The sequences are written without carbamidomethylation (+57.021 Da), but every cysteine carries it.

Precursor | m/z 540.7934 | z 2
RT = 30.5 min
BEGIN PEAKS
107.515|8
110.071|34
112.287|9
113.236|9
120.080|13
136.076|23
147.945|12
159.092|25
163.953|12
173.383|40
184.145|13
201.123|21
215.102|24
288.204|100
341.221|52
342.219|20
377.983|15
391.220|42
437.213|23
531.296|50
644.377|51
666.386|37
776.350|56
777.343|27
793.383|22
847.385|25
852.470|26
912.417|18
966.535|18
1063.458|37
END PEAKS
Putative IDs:
1) DLAHLAGDLR: secure, 99%
PTMs: none | Elemental formula: C46H77N15O15 | Monoisotopic mass: 1079.5724 Da | Precursor mass error: -0.1 ppm | Intensity explained: 43% | Bond coverage: 5 of 9 | Neutral mass: 1079.572 Da
Explained peaks:
BEGIN PEAKS
107.515|8 = n/a
110.071|34 = imm. H
112.287|9 = n/a
113.236|9 = n/a
120.080|13 = n/a
136.076|23 = n/a
147.945|12 = n/a
159.092|25 = n/a
163.953|12 = n/a
173.383|40 = n/a
184.145|13 = n/a
201.123|21 = a2
215.102|24 = n/a
288.204|100 = y2
341.221|52 = n/a
342.219|20 = n/a
377.983|15 = n/a
391.220|42 = y7^2+
437.213|23 = b4
531.296|50 = y5
644.377|51 = y6
666.386|37 = n/a
776.350|56 = n/a
777.343|27 = n/a
793.383|22 = b8
847.385|25 = n/a
852.470|26 = y8
912.417|18 = n/a
966.535|18 = n/a
1063.458|37 = n/a
END PEAKS

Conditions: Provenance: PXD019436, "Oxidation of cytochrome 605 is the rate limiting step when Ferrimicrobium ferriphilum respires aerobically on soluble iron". Taxon: Ferrimicrobium acidiphilum DSM 19497. Sample details: strain: DSM 19497; material: cells. Digestion of the proteins employed trypsin. Spectra from Orbitrap Fusion, fragmentation method HCD.